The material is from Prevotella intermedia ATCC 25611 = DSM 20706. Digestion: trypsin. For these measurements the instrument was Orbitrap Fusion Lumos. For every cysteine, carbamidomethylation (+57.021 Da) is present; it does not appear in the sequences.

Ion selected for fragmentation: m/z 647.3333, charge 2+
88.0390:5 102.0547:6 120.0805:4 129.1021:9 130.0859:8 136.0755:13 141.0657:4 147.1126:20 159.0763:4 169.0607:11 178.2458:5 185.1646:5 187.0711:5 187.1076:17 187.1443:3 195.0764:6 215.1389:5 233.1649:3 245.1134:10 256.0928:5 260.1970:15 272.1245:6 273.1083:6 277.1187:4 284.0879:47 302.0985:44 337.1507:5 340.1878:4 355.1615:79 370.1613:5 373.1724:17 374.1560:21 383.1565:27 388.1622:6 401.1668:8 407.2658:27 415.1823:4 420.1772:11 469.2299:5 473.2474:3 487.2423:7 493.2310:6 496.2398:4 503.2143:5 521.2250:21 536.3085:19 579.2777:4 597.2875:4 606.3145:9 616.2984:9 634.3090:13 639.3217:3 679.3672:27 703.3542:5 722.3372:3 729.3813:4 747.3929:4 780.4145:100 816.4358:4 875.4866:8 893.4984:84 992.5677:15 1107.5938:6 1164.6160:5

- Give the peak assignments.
  88.0390 D immonium, 102.0547 a1, 120.0805 F immonium, 129.1021 y1-H2O, 130.0859 y1-NH3, 147.1126 y1, 159.0763 a2, 169.0607 b2-H2O, 187.0711 b2, 187.1443 int. LT-CO, 215.1389 int. LT, 245.1134 int. TE(me), 260.1970 y2, 272.1245 int. GDV, 273.1083 int. E(me)E, 277.1187 int. EF, 284.0879 b3-H2O, 302.0985 b3, 340.1878 y5(2+), 373.1724 a4, 374.1560 int. TE(me)E, 383.1565 b4-H2O, 401.1668 b4, 407.2658 y3, 420.1772 int. E(me)EF, 487.2423 int. LTE(me)E, 496.2398 b5-H2O, 521.2250 int. TE(me)EF, 536.3085 y4, 597.2875 b6-H2O, 679.3672 y5, 780.4145 y6, 875.4866 y7-H2O, 893.4984 y7, 992.5677 y8, 1107.5938 y9, 1164.6160 y10

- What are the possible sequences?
  EGDVLTE(me)EFIK
ID confidence: 90%